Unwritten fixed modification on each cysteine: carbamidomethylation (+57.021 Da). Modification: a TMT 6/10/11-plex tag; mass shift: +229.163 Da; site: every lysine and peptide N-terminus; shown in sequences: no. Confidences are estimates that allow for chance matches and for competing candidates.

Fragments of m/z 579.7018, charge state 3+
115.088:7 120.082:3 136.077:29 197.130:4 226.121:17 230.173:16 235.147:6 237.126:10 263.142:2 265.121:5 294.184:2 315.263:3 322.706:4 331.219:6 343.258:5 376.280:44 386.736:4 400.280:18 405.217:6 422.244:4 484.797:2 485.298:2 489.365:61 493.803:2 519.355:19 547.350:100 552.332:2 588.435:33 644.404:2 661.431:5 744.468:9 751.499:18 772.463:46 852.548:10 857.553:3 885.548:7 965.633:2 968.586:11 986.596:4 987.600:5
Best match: LGFPQLTYVIK [high, 99%]
Calculated monoisotopic mass: 1736.0642 Da; Matched intensity: 91%; Bonds covered: 10 of 10; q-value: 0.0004; From protein: Electron transfer flavoprotein small subunit (Dhaf_2776, B8FX81); Position in protein: 139-149; Species: Desulfitobacterium hafniense
Fragment ions: 547.35 [b3+] | 489.37 [y2+] | 772.46 [b5+] | 376.28 [y1+] | 588.44 [y3+] | 136.08 [immonium Y] | 519.36 [a3+] | 400.28 [b2+] | 751.50 [y4+] | 226.12 [internal PQ] | 230.17 [tag ion] | 968.59 [b7-H2O+] | 237.13 [internal TY-CO] | 852.55 [y5+] | 744.47 [a5+] | 885.55 [b6+] | 235.15 [internal YV-CO] | 343.26 [b1+] | 265.12 [internal TY] | 987.60 [b7+ isotope] | 986.60 [b7+] | 857.55 [a6+] | 315.26 [a1+] | 120.08 [immonium F] | 644.40 [b4+] | 965.63 [y6+] | 263.14 [internal YV]

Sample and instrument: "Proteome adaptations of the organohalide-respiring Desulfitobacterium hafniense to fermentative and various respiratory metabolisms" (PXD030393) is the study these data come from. The biological source of the sample is Desulfitobacterium hafniense DCB-2. Sample conditions: strain: DCB-2; material: cells; extract: OFF-Gel peptide fraction; fraction: 12. Protein cleavage by trypsin. The instrument in this experiment was Orbitrap Fusion Lumos; ions were fragmented by HCD.